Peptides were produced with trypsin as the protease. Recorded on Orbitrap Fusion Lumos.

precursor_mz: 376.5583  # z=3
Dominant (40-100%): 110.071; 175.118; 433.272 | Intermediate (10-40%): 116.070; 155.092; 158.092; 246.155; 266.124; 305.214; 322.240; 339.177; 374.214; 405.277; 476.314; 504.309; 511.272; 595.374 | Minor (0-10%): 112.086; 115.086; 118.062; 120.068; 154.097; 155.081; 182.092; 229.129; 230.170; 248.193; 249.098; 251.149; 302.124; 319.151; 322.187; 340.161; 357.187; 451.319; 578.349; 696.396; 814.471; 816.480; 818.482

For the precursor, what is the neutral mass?
1126.653 Da, found by subtracting 1.00728 from the m/z and multiplying the difference by 3.

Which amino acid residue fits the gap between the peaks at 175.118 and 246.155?
The gap amounts to 71.037; the matching residue is alanine (A) at residue mass 71.037.

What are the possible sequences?
[+304.2071]-QALHQAR 99%

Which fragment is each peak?
y1 175.118
y2 246.155
y3 374.214
y4 511.272
b1 433.272
b2 504.309
y1-17 158.092
y2-17 229.129
y3-17 357.187
a1 405.277
a2 476.314
LH internal 251.149
HQ internal 266.124
ALH internal 322.187
immonium H 110.071
immonium R-17 112.086
whole tag 305.214

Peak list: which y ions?
y1, y2, y3 and y4.

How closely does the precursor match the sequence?
Calc. m/z 376.5583, error -0.1 ppm.

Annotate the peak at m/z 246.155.
m/z: 246.155 | Ion: y2 | Description: the last 2 residues (AR), charge 1+